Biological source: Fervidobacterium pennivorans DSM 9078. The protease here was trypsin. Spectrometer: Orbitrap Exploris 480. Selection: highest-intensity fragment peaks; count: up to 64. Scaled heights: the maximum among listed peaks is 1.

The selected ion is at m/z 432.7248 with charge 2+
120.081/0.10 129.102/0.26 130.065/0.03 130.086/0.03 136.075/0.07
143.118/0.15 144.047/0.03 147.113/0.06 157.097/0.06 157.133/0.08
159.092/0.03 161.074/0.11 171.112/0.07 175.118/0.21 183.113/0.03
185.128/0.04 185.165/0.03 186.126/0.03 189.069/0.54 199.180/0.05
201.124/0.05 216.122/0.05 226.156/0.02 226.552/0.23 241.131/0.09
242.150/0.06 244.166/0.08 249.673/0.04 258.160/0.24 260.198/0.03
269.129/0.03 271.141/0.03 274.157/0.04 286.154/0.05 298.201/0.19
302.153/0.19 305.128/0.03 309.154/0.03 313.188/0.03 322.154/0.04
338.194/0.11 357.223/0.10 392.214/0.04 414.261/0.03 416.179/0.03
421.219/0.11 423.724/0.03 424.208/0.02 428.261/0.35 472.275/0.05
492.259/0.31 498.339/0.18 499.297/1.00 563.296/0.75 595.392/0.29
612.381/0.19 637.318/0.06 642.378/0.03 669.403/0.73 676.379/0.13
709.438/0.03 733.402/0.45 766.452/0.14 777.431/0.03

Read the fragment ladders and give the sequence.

Taking the precursor at m/z 432.7248 with its charge of 2+, we get a neutral mass of 863.435 Da.

In the y series, reading runs from the C-terminus and begins at water plus a proton (19.018):
y1 175.118: +156.100 = R
y2 322.154: +147.036 = M(+15.99)
y3 421.219: +99.065 = V
y4 492.259: +71.040 = A
y5 563.296: +71.037 = A
y6 676.379: +113.083 = L/I
y7 733.402: +57.023 = G
From the final y ion to the full peptide (MH+): 131.04 = M

From the N-terminus, the b series, with one proton (1.007) as its origin:
b2 189.069: +188.062 = a gap consistent with G + M, or S + T
b3 302.153: +113.084 = L/I

We match the spectrum to MGIAAVM[+15.9949]R, calculated mass 863.436 Da. The steps do not tell L from I, so the letters chosen there are not shown by the ladders.

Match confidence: 99%
Labelled peaks: {"a2": 161.074, "y1": 175.118, "b2": 189.069, "int. GIA": 242.150, "a3": 274.157, "b3": 302.153, "y2-NH3": 305.128, "int. GIAA": 313.188, "y2": 322.154, "y3-CH4SO": 357.223, "y3": 421.219, "parent-NH3(2+)": 424.208, "y4-CH4SO": 428.261, "y4": 492.259, "y5-CH4SO": 499.297, "y5": 563.296, "y6-CH4SO": 612.381, "y7-CH4SO": 669.403, "y6": 676.379, "y7": 733.402}